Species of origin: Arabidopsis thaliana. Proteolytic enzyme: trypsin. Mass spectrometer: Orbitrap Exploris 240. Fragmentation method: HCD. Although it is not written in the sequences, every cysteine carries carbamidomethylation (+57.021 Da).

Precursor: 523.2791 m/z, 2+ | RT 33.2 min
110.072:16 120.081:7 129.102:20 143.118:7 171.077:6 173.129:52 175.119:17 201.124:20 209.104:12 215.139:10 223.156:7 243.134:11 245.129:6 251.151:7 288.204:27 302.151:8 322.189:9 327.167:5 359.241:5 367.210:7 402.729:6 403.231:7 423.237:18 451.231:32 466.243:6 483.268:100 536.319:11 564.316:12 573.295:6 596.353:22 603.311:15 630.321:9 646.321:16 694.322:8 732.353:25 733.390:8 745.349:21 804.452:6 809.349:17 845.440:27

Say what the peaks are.
175.119: y1, 288.204: y2, 359.241: y3, 603.311: y5, 732.353: y6, 845.440: y7, 201.124: b2, 173.129: a2

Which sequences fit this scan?
SLLEEDAIR
Estimated confidence: 99%